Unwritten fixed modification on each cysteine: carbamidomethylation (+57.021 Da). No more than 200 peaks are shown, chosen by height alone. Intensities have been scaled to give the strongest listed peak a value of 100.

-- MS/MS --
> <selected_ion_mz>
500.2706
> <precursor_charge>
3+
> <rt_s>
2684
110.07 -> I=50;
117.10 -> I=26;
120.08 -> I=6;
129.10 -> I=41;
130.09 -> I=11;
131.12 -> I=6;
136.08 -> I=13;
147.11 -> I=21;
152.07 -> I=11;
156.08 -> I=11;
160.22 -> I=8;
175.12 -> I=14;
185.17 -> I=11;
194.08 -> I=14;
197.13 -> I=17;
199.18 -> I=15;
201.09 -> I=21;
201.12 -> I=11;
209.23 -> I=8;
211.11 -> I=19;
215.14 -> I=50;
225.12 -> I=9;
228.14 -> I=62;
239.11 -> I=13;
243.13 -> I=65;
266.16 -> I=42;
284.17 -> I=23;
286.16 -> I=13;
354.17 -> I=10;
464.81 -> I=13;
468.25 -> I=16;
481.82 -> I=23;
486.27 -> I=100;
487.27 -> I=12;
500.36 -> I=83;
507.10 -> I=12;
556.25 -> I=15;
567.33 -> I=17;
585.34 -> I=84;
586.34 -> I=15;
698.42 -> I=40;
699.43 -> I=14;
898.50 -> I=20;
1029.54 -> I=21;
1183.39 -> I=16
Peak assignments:
147.11	y1
284.17	y2
486.27	y4
585.34	y5
698.42	y6
898.50	y8
1029.54	y9
228.14	b2
129.10	y1-H2O
130.09	y1-NH3
266.16	y2-H2O
468.25	y4-H2O
567.33	y5-H2O
211.11	b2-NH3
201.09	int AE
201.12	int VT
215.14	int LQ(deam)-CO
239.11	int TH
243.13	int LQ(deam)
110.07	Imm-H
487.27	y4 13C
586.34	y5 13C
699.43	y6 13C
Proposed sequence: VQLQ(deam)MAELVTTHK [good, 95%]
Precursor mass error: +2.6 ppm; Explained intensity: 68%; Backbone bonds with an ion: 8 of 12; Taxon: Homo sapiens; Measured neutral mass: 1497.790 Da

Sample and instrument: This sample is of Homo sapiens origin. The protease used was trypsin. The spectra were recorded with HCD fragmentation.